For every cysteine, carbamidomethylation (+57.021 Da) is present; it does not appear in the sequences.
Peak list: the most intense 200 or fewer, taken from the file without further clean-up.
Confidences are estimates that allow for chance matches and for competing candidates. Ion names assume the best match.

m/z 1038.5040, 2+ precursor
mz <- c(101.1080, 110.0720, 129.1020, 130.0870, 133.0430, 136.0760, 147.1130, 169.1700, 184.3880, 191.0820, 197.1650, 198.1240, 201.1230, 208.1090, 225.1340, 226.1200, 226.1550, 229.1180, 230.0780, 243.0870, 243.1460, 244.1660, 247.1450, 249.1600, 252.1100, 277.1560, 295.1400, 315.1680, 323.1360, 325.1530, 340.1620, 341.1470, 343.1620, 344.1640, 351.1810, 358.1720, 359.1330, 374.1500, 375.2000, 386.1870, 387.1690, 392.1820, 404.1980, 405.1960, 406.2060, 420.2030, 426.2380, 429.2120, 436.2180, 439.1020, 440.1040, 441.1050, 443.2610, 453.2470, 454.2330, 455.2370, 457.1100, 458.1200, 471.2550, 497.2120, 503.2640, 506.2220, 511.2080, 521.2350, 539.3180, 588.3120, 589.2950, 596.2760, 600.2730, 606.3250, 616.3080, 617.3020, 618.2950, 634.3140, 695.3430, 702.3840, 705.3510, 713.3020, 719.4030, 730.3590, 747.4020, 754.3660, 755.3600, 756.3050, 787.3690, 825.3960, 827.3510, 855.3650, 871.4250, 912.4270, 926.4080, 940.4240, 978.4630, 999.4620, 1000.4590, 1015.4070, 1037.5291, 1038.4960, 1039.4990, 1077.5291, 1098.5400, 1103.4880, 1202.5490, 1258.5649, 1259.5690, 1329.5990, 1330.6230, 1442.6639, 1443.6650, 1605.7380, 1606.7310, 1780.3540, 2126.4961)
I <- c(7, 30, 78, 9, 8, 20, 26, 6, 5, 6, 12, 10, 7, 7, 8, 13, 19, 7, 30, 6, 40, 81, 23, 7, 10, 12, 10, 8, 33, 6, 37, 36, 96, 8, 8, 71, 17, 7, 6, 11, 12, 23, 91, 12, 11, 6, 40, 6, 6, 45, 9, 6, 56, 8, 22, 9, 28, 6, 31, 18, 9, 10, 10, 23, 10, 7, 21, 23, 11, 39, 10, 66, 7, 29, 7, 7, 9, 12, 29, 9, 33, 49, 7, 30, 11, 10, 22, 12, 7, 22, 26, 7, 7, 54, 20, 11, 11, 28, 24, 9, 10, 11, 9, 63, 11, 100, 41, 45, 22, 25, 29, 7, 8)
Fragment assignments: a1 101.1080 | imm H 110.0720 | y1-H2O 129.1020 | y1-NH3 130.0870 | imm C(cam) 133.0430 | imm Y 136.0760 | y1 147.1130 | DI-CO internal 201.1230 | b2-H2O 225.1340 | b2-NH3 226.1200 | y2-H2O 226.1550 | DI internal 229.1180 | ND internal 230.0780 | b2 243.1460 | y2 244.1660 | IY-CO internal 249.1600 | HN internal 252.1100 | IY internal 277.1560 | b3-H2O 340.1620 | b3-NH3 341.1470 | NDI internal 343.1620 | NDI internal iso1 344.1640 | b3 358.1720 | NVC internal 374.1500 | y3-H2O 386.1870 | y3-NH3 387.1690 | DIY internal 392.1820 | y3 404.1980 | a4 443.2610 | b4-H2O 453.2470 | b4-NH3 454.2330 | b4-NH3 iso1 455.2370 | b4 471.2550 | y4 503.2640 | NDIY internal 506.2220 | HNVC internal 511.2080 | y5-NH3 600.2730 | a5 606.3250 | b5-H2O 616.3080 | y5 617.3020 | b5 634.3140 | a6 719.4030 | b13^2 730.3590 | b6 747.4020 | y6 754.3660 | b14^2 787.3690 | y7 825.3960 | y8 912.4270 | b8 978.4630 | y9 999.4620 | y9 iso1 1000.4590 | precursor^2 1038.4960 | b9 1077.5291 | y10 1098.5400 | y11 1258.5649 | y11 iso1 1259.5690 | y12 1329.5990 | y13 1442.6639 | y13 iso1 1443.6650 | y14 1605.7380 | y14 iso1 1606.7310
Rank 1: KNDIYIACVSSAHNVCPK
Match confidence: firm
Modified residues: only the fixed ones; Formula: C88H142N26O28S2; Monoisotopic mass: 2074.9928 Da; Precursor error: +0.3 ppm; Share of listed intensity explained: 70%; Cleavages seen: 16 of 17; Taxon: Neurospora crassa; Measured neutral mass: 2074.993 Da

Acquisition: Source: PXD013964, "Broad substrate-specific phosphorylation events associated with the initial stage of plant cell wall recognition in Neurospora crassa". The specimen is from Neurospora crassa. Recorded for this sample: strain: FGSC 2489; genotype: wild type; medium: Vogel's salts, pre-grown on 2% sucrose; treatment: D-galacturonic acid + L-rhamnose; dose: 1 mM each; time: 2 minute. Proteins were cut into peptides with trypsin. MS used: Q Exactive.